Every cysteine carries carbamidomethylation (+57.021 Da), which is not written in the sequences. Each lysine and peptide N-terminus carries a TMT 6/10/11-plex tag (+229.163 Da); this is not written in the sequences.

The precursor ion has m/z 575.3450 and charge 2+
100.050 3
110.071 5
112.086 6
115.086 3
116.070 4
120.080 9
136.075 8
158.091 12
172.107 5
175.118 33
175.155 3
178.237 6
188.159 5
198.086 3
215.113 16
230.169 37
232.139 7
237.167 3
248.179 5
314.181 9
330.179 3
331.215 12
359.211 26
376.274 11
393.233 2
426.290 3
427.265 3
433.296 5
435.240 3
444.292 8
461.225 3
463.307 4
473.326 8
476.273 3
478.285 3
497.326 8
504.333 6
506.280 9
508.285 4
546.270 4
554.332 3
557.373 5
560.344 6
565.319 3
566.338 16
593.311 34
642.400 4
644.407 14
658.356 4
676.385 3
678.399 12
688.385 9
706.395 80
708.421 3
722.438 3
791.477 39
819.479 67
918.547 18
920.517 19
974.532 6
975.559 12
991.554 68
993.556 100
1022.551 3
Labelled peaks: 175.118 (y1), 232.139 (y2), 444.292 (y4), 557.373 (y5), 644.407 (y6), 791.477 (y7), 359.211 (b1), 506.280 (b2), 593.311 (b3), 706.395 (b4), 819.479 (b5), 918.547 (b6), 975.559 (b7), 158.091 (y1-17), 215.113 (y2-17), 314.181 (y3-17), 427.265 (y4-17), 688.385 (b4-18), 478.285 (a2), 565.319 (a3), 678.399 (a4), 566.338 (parent-18(2+)), 112.086 (imm. R-17), 120.080 (imm. F), 230.169 (cleaved tag)
Match: EFSILVGR
How sure: confident, 99%
Formula: C50[13C]4H89N12[15N]O14 | Theoretical neutral mass: 1148.6756 Da | Explained intensity: 58% | Cleavages seen: 7 of 7 | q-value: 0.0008 | Protein match: Protein S100-A9 (A0ABI7X6K8) | Specificity: one end was not made by the enzyme | Residues whose order the peaks leave open: none

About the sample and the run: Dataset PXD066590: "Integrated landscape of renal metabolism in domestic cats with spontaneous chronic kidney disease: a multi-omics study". The biological source of the sample is Felis catus. Sample conditions: material: kidney cortex. Protease for the digest: trypsin. MS/MS acquired on Orbitrap Fusion Lumos.